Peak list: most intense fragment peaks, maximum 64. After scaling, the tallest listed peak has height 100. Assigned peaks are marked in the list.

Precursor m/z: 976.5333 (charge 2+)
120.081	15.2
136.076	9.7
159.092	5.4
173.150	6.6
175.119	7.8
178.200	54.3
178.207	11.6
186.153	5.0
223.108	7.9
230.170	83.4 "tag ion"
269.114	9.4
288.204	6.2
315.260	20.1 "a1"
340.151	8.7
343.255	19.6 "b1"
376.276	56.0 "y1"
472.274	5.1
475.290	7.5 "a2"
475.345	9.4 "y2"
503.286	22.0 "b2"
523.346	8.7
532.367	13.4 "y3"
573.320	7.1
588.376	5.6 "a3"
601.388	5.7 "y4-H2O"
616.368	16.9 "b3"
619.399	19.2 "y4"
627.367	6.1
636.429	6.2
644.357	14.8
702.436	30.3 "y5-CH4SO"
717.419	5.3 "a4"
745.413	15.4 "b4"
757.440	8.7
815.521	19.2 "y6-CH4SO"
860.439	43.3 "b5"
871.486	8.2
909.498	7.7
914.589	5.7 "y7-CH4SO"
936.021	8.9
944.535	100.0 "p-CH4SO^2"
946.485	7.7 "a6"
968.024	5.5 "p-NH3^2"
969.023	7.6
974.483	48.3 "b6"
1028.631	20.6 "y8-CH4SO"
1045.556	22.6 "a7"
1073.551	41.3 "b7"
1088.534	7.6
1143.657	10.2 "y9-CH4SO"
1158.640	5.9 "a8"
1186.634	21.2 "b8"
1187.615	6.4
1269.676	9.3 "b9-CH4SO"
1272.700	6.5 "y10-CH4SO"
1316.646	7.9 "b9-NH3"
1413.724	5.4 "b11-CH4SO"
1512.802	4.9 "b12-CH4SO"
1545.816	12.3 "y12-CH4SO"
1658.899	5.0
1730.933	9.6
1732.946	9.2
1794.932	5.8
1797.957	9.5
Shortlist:
* [+229.1629]-IC[+57.0215]LEDNVLM[+15.9949]SGVK[+229.1629]	99%
Calculated monoisotopic mass: 1951.0524 Da | Precursor mass error: -0.2 ppm | Matched intensity: 72% | Bonds covered: 12 of 12 | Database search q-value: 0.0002

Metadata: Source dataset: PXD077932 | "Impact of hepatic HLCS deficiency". Sample organism: Mus musculus. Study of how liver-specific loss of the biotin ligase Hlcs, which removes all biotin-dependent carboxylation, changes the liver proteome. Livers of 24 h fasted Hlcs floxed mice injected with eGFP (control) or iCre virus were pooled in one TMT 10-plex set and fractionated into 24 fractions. Sample conditions: run type: fraction series; material: liver; genotype: Hlcs floxed; time: 24 h fasted; tmt mix: eGFP-injected control and iCre-injected Hlcs liver knockout; fraction: 6. Proteolytic enzyme: trypsin. Mass spectrometer Orbitrap Fusion Lumos, fragmentation HCD.